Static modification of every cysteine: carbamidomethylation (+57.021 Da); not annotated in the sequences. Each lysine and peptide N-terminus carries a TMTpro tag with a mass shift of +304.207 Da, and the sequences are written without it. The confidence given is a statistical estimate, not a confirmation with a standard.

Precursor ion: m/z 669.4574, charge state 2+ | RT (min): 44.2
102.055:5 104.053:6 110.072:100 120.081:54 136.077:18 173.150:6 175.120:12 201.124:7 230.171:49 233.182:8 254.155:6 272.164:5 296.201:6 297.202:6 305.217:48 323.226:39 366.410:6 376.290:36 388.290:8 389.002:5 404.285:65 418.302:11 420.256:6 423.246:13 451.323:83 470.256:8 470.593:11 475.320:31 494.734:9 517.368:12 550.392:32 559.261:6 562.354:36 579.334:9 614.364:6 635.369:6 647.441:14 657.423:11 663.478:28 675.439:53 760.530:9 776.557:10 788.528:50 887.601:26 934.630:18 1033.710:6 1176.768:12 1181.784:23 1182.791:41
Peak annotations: 451.323 -> y1, 550.392 -> y2, 663.478 -> y3, 776.557 -> y4, 934.630 -> y6, 404.285 -> b1, 475.320 -> b2, 562.354 -> b3, 675.439 -> b4, 788.528 -> b5, 887.601 -> b6, 657.423 -> b4-18, 376.290 -> a1, 647.441 -> a4, 760.530 -> a5, 201.124 -> int. SL, 272.164 -> int. ASL, 305.217 -> tag ion
Best match: VASLLVK
Match probability: 0.99
Molecular formula: C50[13C]14H114N10[15N]4O15 | Monoisotopic mass: 1336.8939 Da | Precursor mass error: +4.7 ppm | Intensity explained: 52% | From protein: Hypoxanthine-guanine phosphoribosyltransferase (Hprt1, P00493) | Organism: Mus musculus | Order taken from the database: none

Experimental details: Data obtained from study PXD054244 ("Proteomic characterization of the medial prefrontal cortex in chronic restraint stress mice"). The origin of the sample is Mus musculus. Recorded for this sample: material: medial prefrontal cortex. The peptides result from digestion with trypsin. Instrument | Orbitrap Fusion Lumos.